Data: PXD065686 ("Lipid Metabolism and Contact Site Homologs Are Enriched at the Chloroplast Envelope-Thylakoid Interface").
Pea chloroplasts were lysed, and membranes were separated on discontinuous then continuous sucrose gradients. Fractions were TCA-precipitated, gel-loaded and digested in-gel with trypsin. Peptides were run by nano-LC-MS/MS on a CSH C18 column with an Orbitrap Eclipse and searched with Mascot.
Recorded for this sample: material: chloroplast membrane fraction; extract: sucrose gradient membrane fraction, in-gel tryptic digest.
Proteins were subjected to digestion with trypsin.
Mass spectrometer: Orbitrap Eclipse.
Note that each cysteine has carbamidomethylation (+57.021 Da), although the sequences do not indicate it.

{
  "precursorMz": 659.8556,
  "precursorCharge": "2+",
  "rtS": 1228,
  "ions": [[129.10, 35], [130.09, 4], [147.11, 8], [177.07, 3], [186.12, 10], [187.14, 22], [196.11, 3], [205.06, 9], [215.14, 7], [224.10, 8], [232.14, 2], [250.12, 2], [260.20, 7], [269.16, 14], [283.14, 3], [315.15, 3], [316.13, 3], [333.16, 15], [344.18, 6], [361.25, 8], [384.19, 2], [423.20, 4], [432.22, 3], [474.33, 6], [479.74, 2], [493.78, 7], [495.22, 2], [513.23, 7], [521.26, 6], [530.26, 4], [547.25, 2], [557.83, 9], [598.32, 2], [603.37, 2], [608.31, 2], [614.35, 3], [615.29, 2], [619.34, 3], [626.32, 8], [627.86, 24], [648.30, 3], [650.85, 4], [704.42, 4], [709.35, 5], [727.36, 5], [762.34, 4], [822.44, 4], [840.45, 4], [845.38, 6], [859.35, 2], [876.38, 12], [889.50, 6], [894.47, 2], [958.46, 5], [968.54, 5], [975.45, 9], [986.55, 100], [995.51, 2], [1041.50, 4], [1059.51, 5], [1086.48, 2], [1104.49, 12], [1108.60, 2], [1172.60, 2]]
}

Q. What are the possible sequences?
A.
  M[Oxidation]GKPGQTEITLK, 0.99

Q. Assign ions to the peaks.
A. 147.11 is y1, 260.20 is y2, 361.25 is y3, 474.33 is y4, 603.37 is y5, 704.42 is y6, 889.50 is y8, 986.55 is y9, 493.78 is y9²⁺, 557.83 is y10²⁺, 205.06 is b2, 333.16 is b3, 615.29 is b6, 845.38 is b8, 423.20 is b8²⁺, 479.74 is b9²⁺, 1059.51 is b10, 530.26 is b10²⁺, 1172.60 is b11, 129.10 is y1-H2O, 130.09 is y1-NH3, 968.54 is y9-H2O, 269.16 is b3-CH4SO, 315.15 is b3-H2O, 316.13 is b3-NH3, 894.47 is b9-CH4SO, 995.51 is b10-CH4SO, 1041.50 is b10-H2O, 521.26 is b10-H2O²⁺, 1108.60 is b11-CH4SO, 177.07 is a2, 627.86 is precursor-CH4SO²⁺, 650.85 is precursor-H2O²⁺, 186.12 is internal-GK, 283.14 is internal-PGQ, 384.19 is internal-PGQT, 513.23 is internal-PGQTE, 626.32 is internal-PGQTEI
Likely interfering peptide: TIEVNNTDAEGR (2+, m/z 659.82): 215.14 is b2, 232.14 is y2, 344.18 is b3, 432.22 is y4, 547.25 is y5, 648.30 is y6, 762.34 is y7, 876.38 is y8, 975.45 is y9, 1104.49 is y10